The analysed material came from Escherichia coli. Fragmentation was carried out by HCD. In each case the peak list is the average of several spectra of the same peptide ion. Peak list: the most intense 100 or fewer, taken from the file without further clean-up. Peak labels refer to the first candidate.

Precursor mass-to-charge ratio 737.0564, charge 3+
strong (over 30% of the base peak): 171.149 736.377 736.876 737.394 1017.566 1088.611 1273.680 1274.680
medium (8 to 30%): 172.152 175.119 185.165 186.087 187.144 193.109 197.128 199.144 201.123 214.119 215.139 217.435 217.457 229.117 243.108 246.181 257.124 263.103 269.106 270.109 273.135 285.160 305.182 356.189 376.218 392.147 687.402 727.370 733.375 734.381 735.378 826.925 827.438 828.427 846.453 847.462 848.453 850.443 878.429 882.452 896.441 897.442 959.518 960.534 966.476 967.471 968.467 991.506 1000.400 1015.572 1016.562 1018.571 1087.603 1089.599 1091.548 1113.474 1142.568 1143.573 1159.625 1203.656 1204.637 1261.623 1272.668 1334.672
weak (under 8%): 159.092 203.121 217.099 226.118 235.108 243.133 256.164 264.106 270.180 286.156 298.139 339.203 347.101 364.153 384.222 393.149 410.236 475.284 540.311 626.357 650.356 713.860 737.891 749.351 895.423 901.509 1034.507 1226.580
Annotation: y1 at 175.119, y3-NH3^2 at 193.109, a2 at 201.123, b2 at 229.117, b3-H2O at 298.139, b11-H2O^2 at 650.356, y12^2 at 713.860, y14^2 at 826.925, y14^2+i at 827.438, y8-CH4SO at 828.427, y15-NH3^2 at 882.452, y10 at 1142.568, y10+i at 1143.573, b10 at 1204.637
Top candidate: LDSLQLLHFHLGSQM(ox)ANIR
Estimated probability: 90%
Not ruled out: none close
Elemental formula: C97H157N29O28S; Cleavages seen: 6 of 18; Protein: Biosynthetic arginine decarboxylase (speA, P21170); Position in protein: 263-281; Species: Escherichia coli; Residues the ladder does not order: L1-D2, S3-Q5, H8-F9, L11-I18